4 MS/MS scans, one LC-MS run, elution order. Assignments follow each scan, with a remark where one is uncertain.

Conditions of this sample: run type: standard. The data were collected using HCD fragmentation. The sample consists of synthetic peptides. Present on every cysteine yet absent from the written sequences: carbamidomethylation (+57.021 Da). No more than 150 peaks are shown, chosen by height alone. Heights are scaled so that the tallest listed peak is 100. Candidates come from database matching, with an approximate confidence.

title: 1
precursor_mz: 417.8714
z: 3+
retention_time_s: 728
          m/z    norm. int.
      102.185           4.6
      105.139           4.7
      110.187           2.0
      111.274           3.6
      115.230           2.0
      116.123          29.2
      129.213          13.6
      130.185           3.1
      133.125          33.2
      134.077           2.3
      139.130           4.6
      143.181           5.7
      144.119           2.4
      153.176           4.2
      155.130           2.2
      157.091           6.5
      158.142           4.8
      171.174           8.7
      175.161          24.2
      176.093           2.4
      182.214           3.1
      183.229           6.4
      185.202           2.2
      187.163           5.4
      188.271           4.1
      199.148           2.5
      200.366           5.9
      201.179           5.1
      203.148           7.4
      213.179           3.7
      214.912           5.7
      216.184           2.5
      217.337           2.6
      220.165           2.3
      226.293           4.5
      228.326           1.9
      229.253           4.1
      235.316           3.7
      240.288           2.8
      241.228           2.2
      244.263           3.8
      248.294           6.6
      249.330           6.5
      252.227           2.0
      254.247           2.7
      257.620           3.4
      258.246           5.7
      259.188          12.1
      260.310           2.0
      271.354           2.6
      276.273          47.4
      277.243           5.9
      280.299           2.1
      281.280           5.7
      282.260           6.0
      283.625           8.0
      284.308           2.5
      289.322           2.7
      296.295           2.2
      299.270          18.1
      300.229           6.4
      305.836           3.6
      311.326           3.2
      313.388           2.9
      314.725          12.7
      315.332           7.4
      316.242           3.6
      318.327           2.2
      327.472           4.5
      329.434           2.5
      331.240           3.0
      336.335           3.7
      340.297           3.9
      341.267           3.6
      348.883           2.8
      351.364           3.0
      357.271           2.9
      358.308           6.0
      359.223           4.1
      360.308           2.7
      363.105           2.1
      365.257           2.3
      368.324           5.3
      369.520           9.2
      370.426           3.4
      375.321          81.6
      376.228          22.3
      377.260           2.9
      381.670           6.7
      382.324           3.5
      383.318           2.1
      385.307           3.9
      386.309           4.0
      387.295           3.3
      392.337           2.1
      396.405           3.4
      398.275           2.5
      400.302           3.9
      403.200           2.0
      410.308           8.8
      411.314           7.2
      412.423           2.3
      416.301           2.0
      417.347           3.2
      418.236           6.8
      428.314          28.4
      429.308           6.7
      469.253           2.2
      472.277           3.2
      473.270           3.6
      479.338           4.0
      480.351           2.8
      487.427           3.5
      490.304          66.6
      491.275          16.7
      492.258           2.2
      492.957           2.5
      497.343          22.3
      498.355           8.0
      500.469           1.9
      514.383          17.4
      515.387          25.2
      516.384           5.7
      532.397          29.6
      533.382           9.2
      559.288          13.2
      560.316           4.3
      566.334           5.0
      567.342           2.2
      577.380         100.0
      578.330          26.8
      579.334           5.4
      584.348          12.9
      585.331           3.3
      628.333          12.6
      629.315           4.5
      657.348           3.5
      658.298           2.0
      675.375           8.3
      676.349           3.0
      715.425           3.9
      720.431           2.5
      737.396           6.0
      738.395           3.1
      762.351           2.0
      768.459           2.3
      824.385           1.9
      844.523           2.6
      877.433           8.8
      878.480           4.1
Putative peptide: KAVESCSDVTR (prob. 0.60)
Explained peaks:
b7 762.351
b7^2 381.670
y5-18 559.288
b6-17 658.298

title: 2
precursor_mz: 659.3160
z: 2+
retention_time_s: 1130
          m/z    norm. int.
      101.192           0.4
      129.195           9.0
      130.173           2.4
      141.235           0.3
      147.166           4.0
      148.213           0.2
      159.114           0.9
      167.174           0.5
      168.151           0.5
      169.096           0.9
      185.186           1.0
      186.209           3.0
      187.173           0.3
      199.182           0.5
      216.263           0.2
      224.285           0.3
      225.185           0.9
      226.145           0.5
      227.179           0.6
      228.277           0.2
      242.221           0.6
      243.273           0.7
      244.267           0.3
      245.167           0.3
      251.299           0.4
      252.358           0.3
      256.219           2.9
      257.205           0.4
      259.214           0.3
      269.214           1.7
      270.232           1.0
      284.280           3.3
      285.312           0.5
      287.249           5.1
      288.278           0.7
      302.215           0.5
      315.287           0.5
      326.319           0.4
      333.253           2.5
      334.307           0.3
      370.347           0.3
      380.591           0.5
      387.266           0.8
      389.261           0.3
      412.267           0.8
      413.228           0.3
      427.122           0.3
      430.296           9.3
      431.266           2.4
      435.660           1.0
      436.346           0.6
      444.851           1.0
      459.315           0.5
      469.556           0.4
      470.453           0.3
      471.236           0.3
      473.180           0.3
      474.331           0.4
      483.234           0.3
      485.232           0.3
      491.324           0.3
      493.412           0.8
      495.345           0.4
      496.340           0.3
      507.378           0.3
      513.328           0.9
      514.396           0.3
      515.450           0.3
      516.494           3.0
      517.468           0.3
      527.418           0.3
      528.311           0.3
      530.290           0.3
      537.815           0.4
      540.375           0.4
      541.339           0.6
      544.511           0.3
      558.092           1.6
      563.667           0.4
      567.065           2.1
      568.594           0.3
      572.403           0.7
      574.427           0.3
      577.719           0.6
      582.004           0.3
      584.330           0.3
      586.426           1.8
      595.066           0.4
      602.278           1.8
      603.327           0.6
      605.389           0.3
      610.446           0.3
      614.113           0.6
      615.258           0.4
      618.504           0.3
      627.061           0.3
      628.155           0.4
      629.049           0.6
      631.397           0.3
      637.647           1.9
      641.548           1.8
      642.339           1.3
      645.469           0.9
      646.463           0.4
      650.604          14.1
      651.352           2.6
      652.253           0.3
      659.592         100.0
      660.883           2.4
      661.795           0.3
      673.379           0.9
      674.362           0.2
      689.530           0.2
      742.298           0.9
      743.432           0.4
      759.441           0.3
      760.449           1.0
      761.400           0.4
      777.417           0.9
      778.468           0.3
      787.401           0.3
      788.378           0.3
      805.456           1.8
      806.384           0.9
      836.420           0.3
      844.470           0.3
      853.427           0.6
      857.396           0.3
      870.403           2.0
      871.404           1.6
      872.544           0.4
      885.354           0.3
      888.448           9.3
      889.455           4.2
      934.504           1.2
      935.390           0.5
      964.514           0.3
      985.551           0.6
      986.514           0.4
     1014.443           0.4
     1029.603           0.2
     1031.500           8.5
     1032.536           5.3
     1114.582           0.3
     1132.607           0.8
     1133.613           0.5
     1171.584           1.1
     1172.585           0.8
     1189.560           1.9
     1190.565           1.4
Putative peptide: KGTPECSQPWK (prob. 0.60)
Explained peaks:
y8-17 1014.443
b2-17 169.096

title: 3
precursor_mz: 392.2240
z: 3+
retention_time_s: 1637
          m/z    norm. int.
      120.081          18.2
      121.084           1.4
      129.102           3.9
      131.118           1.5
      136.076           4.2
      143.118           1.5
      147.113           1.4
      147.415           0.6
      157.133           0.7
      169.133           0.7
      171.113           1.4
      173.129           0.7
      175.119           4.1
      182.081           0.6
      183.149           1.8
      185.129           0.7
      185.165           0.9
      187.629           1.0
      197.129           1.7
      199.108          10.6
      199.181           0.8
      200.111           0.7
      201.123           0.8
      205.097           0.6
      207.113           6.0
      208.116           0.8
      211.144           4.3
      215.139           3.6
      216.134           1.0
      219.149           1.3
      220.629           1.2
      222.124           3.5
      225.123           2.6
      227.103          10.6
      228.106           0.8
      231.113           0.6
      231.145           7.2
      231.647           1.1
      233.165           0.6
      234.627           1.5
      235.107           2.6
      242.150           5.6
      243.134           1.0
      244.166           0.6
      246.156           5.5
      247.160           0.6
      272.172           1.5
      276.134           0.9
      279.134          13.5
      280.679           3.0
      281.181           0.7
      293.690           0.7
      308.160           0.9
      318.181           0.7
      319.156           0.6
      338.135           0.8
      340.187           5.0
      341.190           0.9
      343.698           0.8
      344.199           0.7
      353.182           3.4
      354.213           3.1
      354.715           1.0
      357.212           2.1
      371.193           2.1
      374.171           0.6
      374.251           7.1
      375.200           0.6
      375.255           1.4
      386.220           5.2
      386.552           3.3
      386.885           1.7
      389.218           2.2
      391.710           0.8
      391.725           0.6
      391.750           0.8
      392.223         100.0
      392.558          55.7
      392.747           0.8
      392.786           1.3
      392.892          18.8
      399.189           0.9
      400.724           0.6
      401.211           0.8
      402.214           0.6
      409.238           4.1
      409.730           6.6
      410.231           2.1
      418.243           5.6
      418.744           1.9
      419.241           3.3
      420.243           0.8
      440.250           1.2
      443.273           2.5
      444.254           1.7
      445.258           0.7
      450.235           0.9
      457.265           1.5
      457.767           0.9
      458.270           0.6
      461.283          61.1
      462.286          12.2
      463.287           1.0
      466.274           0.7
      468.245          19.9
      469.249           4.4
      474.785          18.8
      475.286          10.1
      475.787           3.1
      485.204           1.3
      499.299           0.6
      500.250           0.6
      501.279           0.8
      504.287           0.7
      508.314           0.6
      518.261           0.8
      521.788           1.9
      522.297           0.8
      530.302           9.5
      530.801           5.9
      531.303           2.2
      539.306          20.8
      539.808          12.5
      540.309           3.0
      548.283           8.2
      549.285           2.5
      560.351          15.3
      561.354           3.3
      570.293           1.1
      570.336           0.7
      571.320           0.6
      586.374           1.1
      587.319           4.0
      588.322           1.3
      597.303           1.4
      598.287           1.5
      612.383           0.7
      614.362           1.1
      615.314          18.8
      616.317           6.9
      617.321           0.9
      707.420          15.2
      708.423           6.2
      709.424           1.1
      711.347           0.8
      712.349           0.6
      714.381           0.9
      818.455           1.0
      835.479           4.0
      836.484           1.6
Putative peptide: PELQFVSKAR (prob. 0.99)
Order not shown by the fragments: none
Explained peaks:
y1 175.119
y2 246.156
y3 374.251
y3^2 187.629
y4 461.283
y4^2 231.145
y5 560.351
y5^2 280.679
y6 707.420
y6^2 354.213
y7 835.479
y7^2 418.243
y8^2 474.785
y9^2 539.306
b2 227.103
b3 340.187
b4 468.245
b5 615.314
b6 714.381
y4-18 443.273
y4-17 444.254
y7-17 818.455
y7-18^2 409.238
y7-17^2 409.730
y8-17^2 466.274
y9-18^2 530.302
b4-18 450.235
b5-18 597.303
b5-17 598.287
a2 199.108
a4 440.250
a5 587.319
precursor-18^3 386.220
precursor^3 392.223
internal EL-28 215.139
internal SK 216.134
internal EL-18 225.123
internal LQ 242.150
internal EL 243.134
internal QF 276.134
internal ELQ-18 353.182
internal ELQ 371.193
internal QFV 375.200
internal LQF 389.218
internal ELQF 518.261
imm. F 120.081
imm. F M+1 121.084
a2 M+1 200.111
b2 M+1 228.106
y4^2 M+1 231.647
y2 M+1 247.160
y5^2 M+1 281.181
b3 M+1 341.190
y6^2 M+1 354.715
y3 M+1 375.255
precursor-18^3 M+1 386.552
precursor-18^3 M+2 386.885
precursor^3 M+1 392.558
precursor^3 M+2 392.892
y7-17^2 M+1 410.231
y7^2 M+1 418.744
y4-17 M+1 445.258
y4 M+1 462.286
y4 M+2 463.287
b4 M+1 469.249
y8^2 M+1 475.286
y8^2 M+2 475.787
y9-18^2 M+1 530.801
y9-18^2 M+2 531.303
y9^2 M+1 539.808
y9^2 M+2 540.309
y5 M+1 561.354
a5 M+1 588.322
b5 M+1 616.317
b5 M+2 617.321
y6 M+1 708.423
y6 M+2 709.424
y7 M+1 836.484

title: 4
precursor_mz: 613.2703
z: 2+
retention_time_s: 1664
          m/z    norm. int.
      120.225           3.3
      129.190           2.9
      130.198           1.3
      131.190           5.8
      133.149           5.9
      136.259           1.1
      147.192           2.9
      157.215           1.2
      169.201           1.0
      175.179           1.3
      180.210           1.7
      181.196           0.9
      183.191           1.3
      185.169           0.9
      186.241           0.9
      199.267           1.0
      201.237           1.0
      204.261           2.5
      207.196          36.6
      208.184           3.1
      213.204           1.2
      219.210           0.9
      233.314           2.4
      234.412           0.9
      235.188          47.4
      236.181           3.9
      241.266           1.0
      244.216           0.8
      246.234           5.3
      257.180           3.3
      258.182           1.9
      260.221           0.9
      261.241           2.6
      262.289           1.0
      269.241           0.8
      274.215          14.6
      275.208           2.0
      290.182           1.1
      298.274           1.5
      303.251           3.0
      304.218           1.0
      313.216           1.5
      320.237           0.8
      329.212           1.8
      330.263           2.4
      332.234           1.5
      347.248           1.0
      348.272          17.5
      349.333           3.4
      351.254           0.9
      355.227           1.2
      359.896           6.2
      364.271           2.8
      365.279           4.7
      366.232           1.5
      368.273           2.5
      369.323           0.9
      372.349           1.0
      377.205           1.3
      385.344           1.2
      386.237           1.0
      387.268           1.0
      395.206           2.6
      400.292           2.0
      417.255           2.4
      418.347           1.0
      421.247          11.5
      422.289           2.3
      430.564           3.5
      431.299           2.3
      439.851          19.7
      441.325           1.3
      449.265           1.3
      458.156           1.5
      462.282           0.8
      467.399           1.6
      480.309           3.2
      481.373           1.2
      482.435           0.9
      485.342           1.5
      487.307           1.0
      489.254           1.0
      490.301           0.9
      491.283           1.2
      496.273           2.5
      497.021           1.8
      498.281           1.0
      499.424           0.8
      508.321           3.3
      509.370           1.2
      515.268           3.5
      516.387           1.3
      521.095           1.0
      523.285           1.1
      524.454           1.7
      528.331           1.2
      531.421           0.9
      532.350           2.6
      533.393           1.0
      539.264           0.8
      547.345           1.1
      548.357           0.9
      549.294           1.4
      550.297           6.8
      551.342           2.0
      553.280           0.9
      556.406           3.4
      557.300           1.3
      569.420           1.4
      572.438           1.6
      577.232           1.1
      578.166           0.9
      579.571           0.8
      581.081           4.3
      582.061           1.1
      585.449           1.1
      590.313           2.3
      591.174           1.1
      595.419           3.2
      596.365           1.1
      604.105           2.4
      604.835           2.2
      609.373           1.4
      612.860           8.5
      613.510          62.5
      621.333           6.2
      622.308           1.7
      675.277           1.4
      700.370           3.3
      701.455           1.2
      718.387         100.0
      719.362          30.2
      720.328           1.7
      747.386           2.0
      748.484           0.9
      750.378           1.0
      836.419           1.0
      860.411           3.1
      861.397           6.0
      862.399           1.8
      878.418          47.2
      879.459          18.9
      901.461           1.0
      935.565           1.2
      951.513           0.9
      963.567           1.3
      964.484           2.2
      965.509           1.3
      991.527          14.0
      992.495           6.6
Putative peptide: SFICPAEGCGK (prob. 0.60)
Explained peaks: none